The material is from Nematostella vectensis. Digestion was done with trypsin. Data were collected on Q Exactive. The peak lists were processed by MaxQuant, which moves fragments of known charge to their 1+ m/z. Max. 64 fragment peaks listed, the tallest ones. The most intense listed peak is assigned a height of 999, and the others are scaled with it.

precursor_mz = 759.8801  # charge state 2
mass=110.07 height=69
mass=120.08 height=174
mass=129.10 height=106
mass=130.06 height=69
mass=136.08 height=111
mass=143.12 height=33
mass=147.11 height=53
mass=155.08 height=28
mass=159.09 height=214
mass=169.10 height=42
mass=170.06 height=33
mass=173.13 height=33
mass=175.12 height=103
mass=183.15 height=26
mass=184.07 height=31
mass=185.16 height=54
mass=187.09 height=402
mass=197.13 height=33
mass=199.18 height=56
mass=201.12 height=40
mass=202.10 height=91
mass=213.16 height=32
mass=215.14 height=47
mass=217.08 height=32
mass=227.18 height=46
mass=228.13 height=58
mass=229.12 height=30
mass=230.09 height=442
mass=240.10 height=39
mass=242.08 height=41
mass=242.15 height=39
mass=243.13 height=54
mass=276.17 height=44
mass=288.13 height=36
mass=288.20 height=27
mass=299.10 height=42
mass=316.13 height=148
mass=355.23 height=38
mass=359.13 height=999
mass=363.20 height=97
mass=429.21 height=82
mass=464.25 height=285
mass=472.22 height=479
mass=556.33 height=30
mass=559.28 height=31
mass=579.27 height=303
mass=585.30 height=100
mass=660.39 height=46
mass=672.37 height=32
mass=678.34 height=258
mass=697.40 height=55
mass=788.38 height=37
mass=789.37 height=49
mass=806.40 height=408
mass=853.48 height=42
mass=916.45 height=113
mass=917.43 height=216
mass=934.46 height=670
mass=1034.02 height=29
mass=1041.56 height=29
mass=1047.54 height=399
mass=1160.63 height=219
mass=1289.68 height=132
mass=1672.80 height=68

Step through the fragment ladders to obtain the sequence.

From precursor m/z 759.8801 and charge 2+, the neutral mass comes to 1517.746 Da.

y ions, from the C-terminus, starting at water plus a proton (19.018):
y1 175.12: +156.10 = R
y2 276.17: +101.05 = T
y3 363.20: +87.03 = S
y4 464.25: +101.05 = T
y5 579.27: +115.02 = D
y6 678.34: +99.07 = V
y7 806.40: +128.06 = Q
y8 934.46: +128.06 = Q
y9 1047.54: +113.08 = L/I
y10 1160.63: +113.09 = L/I
y11 1289.68: +129.05 = E
The last y ion falls 229.07 short of MH+, which corresponds to a mass that would fit D + N

Reading the b ions from the N-terminus, with a proton (1.007) as the start:
b 230.09: +229.08 = a mass that would fit D + N
b 359.13: +129.04 = E
b 472.22: +113.09 = L/I
b 585.30: +113.08 = L/I

Sequence with mass gaps: {229.08}ELLQQVDTSTR. L is written for L/I.

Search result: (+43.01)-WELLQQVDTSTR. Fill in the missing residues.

- (+43.01)-W: calculated 229.085, observed 229.08
The whole peptide comes to 1517.747 Da, against 1517.746 measured.

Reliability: 0.90
Peak labels: [(175.12, "y1+"), (276.17, "y2+"), (363.20, "y3+"), (464.25, "y4+"), (579.27, "y5+"), (678.34, "y6+"), (806.40, "y7+"), (934.46, "y8+"), (1047.54, "y9+"), (1160.63, "y10+"), (1289.68, "y11+"), (230.09, "b1+"), (359.13, "b2+"), (472.22, "b3+"), (585.30, "b4+"), (788.38, "y7-H2O+"), (789.37, "y7-NH3+"), (916.45, "y8-H2O+"), (917.43, "y8-NH3+"), (202.10, "a1+"), (199.18, "internal LL-CO"), (215.14, "internal EL-CO"), (217.08, "internal DT"), (227.18, "internal LL"), (228.13, "internal QV"), (242.15, "internal LQ"), (243.13, "internal EL"), (355.23, "internal LLQ"), (159.09, "imm W")]